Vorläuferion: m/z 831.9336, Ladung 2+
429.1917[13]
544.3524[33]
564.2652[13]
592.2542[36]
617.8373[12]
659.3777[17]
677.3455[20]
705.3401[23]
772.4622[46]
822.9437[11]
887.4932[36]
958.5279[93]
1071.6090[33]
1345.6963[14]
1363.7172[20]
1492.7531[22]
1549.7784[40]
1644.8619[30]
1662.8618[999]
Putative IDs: no peptide assigned
Neutral mass: 1661.853 Da

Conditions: This one is from Homo sapiens. Protein digestion was performed with trypsin. Recorded with CID fragmentation (instrument: timsTOF Pro).